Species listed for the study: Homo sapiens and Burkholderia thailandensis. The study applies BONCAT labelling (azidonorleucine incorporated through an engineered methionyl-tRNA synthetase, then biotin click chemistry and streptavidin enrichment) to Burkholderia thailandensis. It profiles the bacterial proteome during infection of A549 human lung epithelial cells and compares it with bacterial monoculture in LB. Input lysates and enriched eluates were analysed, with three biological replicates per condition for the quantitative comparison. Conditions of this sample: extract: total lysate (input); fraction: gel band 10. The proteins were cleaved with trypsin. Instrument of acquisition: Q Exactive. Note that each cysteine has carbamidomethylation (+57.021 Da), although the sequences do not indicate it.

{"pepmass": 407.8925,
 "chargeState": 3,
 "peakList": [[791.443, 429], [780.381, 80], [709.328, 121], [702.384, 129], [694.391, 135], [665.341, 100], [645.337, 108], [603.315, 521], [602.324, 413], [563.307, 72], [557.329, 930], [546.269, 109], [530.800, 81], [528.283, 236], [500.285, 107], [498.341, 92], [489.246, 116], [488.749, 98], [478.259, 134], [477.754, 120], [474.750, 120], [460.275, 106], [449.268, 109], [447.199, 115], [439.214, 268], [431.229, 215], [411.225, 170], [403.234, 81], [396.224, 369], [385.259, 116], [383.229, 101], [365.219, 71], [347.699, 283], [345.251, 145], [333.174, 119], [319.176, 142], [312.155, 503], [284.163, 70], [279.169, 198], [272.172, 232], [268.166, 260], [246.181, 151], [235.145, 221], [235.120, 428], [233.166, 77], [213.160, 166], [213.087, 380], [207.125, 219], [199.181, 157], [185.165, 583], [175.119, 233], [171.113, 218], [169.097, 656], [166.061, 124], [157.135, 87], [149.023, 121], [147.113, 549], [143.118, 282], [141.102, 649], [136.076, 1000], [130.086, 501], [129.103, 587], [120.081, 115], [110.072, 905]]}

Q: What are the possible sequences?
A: PAVYPHPDVVK [0.99]

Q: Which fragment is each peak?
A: y1 = 147.113 | y2 = 246.181 | y3 = 345.251 | y4 = 460.275 | y5 = 557.329 | y5 2+ = 279.169 | y6 = 694.391 | y6 2+ = 347.699 | y7 = 791.443 | y7 2+ = 396.224 | y8 2+ = 477.754 | b2 = 169.097 | b3 = 268.166 | b4 = 431.229 | b5 = 528.283 | b6 = 665.341 | b6 2+ = 333.174 | b8 2+ = 439.214 | b9 2+ = 488.749 | y1-H2O = 129.103 | y1-NH3 = 130.086 | a2 = 141.102 | a4 = 403.234 | a5 = 500.285 | int(AV-CO) = 143.118 | int(AV) = 171.113 | int(PH-CO) = 207.125 | int(PD) = 213.087 | int(PH) = 235.120 | int(PDV) = 312.155 | int(PDVV) = 411.225 | int(PHPD) = 447.199 | int(PHPDV) = 546.269 | int(PHPDVV) = 645.337 | imm(H) = 110.072 | imm(Y) = 136.076 | y8 2+ iso1 = 478.259 | b9 2+ iso1 = 489.246

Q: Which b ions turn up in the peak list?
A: b2, b3, b4, b5, b6, b8 and b9.